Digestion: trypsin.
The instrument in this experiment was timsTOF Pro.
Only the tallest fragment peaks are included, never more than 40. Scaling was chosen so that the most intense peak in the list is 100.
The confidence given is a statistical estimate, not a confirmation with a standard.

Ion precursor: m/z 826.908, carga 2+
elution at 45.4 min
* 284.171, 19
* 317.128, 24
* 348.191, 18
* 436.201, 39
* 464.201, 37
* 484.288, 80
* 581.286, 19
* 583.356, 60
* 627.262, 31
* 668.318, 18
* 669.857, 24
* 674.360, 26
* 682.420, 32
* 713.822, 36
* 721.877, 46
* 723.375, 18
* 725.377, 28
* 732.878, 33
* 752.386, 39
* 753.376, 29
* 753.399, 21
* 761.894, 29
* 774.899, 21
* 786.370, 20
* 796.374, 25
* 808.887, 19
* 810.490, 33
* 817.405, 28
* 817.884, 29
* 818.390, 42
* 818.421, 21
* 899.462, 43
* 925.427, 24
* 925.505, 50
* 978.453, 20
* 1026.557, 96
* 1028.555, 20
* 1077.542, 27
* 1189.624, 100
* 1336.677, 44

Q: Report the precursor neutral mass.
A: First m/z − 1.00728, then × 2: 1651.801 Da.

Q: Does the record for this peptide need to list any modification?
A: Modifications to report: none.

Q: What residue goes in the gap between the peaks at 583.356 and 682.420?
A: The spacing of 99.064 matches valine (V), whose residue mass is 99.068.

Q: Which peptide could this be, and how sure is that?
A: MGQFYTDQVVSIHK [99%]

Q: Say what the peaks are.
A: 284.171 is y2 | 484.288 is y4 | 583.356 is y5 | 682.420 is y6 | 810.490 is y7 | 925.505 is y8 | 1026.557 is y9 | 1189.624 is y10 | 1336.677 is y11 | 732.878 is y12++ | 317.128 is b3 | 464.201 is b4 | 627.262 is b5 | 752.386 is y13-H2O++ | 436.201 is a4 | 818.390 is precursor-NH3++

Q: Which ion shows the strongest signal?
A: The ion observed at m/z 1189.624 is y10. It represents the last 10 residues (YTDQVVSIHK), charge 1+.

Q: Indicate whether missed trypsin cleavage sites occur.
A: Missed sites: 0.